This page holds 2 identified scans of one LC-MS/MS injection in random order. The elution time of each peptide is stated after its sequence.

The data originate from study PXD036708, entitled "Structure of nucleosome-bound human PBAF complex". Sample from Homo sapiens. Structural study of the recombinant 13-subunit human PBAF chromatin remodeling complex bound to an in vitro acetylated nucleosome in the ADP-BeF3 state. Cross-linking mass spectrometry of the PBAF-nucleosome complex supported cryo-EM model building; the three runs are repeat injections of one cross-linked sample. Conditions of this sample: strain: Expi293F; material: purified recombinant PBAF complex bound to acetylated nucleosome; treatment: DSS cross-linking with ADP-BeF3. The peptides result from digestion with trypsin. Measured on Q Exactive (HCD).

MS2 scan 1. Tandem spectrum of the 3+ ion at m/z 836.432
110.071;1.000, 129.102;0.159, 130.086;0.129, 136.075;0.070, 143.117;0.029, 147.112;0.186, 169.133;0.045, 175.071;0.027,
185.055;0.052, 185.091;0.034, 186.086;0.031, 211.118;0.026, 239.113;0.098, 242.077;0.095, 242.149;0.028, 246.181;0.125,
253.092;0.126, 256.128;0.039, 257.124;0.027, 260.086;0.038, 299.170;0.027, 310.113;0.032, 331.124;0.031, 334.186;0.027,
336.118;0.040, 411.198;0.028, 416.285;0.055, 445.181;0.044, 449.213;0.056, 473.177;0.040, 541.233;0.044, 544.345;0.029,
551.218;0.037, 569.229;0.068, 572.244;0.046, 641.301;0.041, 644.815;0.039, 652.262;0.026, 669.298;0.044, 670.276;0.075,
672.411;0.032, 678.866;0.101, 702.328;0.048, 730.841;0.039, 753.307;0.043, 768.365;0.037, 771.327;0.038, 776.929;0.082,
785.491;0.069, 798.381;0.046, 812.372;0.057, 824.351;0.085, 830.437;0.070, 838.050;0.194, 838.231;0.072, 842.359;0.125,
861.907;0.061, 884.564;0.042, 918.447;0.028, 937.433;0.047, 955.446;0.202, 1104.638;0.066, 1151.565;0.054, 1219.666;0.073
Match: DSGATHTTAIPVHDGYVLQQGIVK [0.99]
Peak labels: 110.071: H immonium; 955.446: b10; 147.112: y1; 129.102: y1-H2O; 130.086: y1-NH3; 253.092: int HD; 246.181: y2; 842.359: b9; 678.866: y12^2; 239.113: int TH; 242.077: b3-H2O; 824.351: b9-H2O; 776.929: y14^2; 670.276: b7; 1219.666: y11; 830.437: prec-H2O^3; 136.075: Y immonium; 785.491: y7; 569.229: b6; 1104.638: y10; 861.907: b17^2; 812.372: b16^2; 449.213: int PVHD; 416.285: y4; 1151.565: b12; 185.055: b2-H2O; 702.328: b14^2; 937.433: b10-H2O; 541.233: a6; 669.298: int PVHDGY; 753.307: b8-H2O; 473.177: int HDGY; 336.118: int DGY; 644.815: b13^2; 730.841: b15^2; 260.086: b3; 771.327: b8; 551.218: b6-H2O; 310.113: int HDG; 186.086: int QG; 331.124: b4; 544.345: y5; 411.198: int ATHT; 918.447: b18^2; 242.149: int LQ; 299.170: int QGI; 334.186: int PVH; 175.071: a2; 257.124: int QQ; 211.118: int TH-CO; 652.262: b7-H2O
Eluted at 73.9 min

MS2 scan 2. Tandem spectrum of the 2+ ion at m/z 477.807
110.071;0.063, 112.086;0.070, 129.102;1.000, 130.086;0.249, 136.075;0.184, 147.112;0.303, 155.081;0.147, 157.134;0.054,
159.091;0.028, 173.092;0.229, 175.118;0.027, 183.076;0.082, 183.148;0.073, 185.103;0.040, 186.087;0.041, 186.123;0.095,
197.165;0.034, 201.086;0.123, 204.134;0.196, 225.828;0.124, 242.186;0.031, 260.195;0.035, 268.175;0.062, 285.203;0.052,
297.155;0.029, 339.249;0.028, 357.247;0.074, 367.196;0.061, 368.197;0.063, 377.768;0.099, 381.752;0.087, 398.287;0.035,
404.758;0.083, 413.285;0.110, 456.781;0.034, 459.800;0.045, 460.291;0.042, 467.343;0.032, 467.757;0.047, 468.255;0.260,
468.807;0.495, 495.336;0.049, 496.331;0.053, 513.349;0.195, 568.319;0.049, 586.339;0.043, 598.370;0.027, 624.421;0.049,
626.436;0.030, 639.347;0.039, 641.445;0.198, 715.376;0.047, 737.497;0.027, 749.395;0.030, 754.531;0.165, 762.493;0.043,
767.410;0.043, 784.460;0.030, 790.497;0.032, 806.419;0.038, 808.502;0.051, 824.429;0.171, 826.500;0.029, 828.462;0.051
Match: EALKRPIK [0.99]
Peak labels: 129.102: y1-H2O; 468.807: prec-H2O^2; 147.112: y1; 130.086: y1-NH3; 173.092: a2; 641.445: y5; 513.349: y4; 754.531: y6; 201.086: b2; 413.285: y7^2; 377.768: y6^2; 404.758: b7^2; 183.076: b2-H2O; 357.247: y3; 112.086: R-NH3 immonium; 285.203: int KR; 808.502: b7; 495.336: y4-H2O; 624.421: y5-NH3; 398.287: int LKR; 260.195: y2; 790.497: b7-H2O; 242.186: y2-H2O; 598.370: b5; 737.497: y6-NH3
Eluted at 11.0 min